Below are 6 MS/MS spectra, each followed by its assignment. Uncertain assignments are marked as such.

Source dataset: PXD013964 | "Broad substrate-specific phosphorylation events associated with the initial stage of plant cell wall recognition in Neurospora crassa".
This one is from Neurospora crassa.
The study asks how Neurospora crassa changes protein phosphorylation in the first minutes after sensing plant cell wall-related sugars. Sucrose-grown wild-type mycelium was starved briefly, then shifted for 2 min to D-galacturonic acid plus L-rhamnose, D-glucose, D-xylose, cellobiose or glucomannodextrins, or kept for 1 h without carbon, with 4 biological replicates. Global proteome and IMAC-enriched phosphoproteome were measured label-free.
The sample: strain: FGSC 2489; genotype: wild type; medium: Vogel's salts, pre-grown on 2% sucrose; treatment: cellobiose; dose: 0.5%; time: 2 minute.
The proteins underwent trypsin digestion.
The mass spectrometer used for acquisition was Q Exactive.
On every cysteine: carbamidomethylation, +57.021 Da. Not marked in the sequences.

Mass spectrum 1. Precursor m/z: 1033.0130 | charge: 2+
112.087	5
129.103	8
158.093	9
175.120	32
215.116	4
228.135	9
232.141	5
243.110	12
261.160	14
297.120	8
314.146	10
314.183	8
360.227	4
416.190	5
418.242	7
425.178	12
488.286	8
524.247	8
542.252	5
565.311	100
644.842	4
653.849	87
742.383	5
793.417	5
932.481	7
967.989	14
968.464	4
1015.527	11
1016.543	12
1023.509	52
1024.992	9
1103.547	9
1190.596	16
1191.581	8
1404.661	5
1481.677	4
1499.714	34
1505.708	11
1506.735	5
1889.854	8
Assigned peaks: 175.120 y1 +R, 232.141 y2 +G, 418.242 y4 +SV, 565.311 y5 +F, 793.417 y7 +LD, 653.849 y12++, 967.989 y19++, 1499.714 b15, 158.093 y1-NH3, 215.116 y2-NH3, 314.183 y3-NH3, 1190.596 y11-NH3, 644.842 y12-H2O++, 297.120 b4-H2O, 425.178 b5-H2O, 524.247 b6-H2O, 1023.509 parent-H2O++, 228.135 internal-QV, 243.110 internal-GGQ, 314.146 internal-AGGQ, 112.087 immonium R-NH3
Candidate sequences:
* EAGGQVTDVSGNRLDFSVGR as its M+1 isotope | 0.90

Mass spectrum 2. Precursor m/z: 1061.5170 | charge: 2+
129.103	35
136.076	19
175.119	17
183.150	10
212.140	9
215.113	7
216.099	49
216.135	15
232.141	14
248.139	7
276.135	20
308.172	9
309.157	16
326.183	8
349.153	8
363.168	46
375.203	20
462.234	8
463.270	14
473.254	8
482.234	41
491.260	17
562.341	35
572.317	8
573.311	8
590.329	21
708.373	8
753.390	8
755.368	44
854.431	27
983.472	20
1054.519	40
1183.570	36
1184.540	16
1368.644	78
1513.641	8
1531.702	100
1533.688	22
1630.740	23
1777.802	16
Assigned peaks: 175.119 y1 +R, 232.141 y2 +G, 482.234 y4 +SY, 755.368 y7 +SSV, 854.431 y8 +V, 983.472 y9 +E, 1054.519 y10 +A, 1183.570 y11 +E, 1368.644 y13 +GQ, 1531.702 y14 +Y, 1630.740 y15 +V, 216.135 b2 +KS, 491.260 b4 +QF, 590.329 b5 +V, 753.390 b6 +Y, 215.113 y2-NH3, 326.183 b3-H2O, 473.254 b4-H2O, 572.317 b5-H2O, 573.311 b5-NH3, 216.099 internal-SQ, 248.139 internal-QF-CO, 276.135 internal-QF, 349.153 internal-YGQ, 363.168 internal-SQF, 375.203 internal-QFV, 462.234 internal-SQFV, 136.076 immonium Y
Candidate sequences:
* KSQFVYGQEAEVSSVSYGR as its M+1 isotope | 0.99

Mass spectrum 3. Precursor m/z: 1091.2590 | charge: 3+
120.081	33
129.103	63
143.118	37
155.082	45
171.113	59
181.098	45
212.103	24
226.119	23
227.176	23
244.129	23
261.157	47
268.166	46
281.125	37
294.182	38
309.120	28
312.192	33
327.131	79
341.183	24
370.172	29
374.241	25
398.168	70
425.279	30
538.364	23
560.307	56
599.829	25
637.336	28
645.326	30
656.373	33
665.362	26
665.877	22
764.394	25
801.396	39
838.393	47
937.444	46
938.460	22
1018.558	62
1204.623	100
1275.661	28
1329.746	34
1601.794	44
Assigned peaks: 261.157 y2 +NK, 374.241 y3 +I, 560.307 y5 +GE, 838.393 y7 +YD, 1204.623 y11, 1275.661 y12 +A, 1601.794 y16, 801.396 y16++, 171.113 b2 +AV, 1018.558 b10, 1329.746 b13 +PTL, 129.103 y1-H2O, 244.129 y2-NH3, 341.183 b4-H2O, 599.829 b12-H2O++, 656.373 b13-H2O++, 143.118 a2, 155.082 internal-PG, 212.103 internal-PGG, 226.119 internal-APG, 227.176 internal-LI, 268.166 internal-LPG, 294.182 internal-LPT-H2O, 312.192 internal-LPT, 327.131 internal-PGGD, 398.168 internal-PGGDA, 425.279 internal-LPTL, 538.364 internal-PTLIL, 645.326 internal-PGIVYD, 120.081 immonium F
Candidate sequences:
* AVSTFGVDKLPTLILLPGGDAPGIVYDGEINK as its M+2 isotope | 0.90

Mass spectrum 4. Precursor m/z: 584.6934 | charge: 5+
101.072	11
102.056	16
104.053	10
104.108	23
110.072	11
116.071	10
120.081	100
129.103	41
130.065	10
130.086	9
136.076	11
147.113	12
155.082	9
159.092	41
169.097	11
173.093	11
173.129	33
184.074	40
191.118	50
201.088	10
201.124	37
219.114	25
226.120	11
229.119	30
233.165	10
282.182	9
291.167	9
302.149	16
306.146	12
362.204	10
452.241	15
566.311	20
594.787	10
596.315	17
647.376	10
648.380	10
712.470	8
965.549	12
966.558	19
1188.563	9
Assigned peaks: 147.113 y1 +K, 291.167 y3 +SG, 362.204 y4 +A, 596.315 y6 +PH, 1188.563 y11, 594.787 y11++, 566.311 y16+++, 219.114 b2 +AF, 129.103 y1-H2O, 130.086 y1-NH3, 173.093 y4-NH3++, 191.118 a2, 169.097 internal-PA, 201.088 internal-EA, 201.124 internal-VE-CO, 229.119 internal-VE, 282.182 internal-PAL, 102.056 immonium E, 110.072 immonium H, 120.081 immonium F, 136.076 immonium Y, 159.092 immonium W
Candidate sequences:
* AFVEAEWSWDKPALVN(deam)GKEYPHASGK as its M+2 isotope | 0.85

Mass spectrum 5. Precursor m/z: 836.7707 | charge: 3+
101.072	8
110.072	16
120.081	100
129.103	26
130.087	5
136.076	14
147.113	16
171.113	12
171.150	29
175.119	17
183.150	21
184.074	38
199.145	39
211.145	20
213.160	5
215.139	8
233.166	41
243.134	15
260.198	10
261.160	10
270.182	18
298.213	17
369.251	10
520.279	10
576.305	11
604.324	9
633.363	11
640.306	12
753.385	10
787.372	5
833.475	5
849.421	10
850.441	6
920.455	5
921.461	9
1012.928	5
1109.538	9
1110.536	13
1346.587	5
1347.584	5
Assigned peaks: 147.113 y1 +K, 260.198 y2 +L, 520.279 y4 +EM, 633.363 y5 +L, 833.475 y7 +SI, 261.160 b2 +LF, 787.372 b7, 129.103 y1-H2O, 130.087 y1-NH3, 233.166 a2, 101.072 immonium Q, 110.072 immonium H, 120.081 immonium F
Candidate sequences:
* LFSSSQHLIQQFEESILEMLK as its M+1 isotope | 0.85

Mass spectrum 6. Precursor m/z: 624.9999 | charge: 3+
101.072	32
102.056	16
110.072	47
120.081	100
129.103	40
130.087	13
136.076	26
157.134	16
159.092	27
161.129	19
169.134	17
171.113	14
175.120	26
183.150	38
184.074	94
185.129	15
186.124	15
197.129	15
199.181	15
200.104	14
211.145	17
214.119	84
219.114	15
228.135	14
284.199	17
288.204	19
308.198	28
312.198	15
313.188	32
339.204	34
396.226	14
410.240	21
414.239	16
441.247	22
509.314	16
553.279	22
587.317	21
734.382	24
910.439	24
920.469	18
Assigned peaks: none
Candidate sequences: no peptide assigned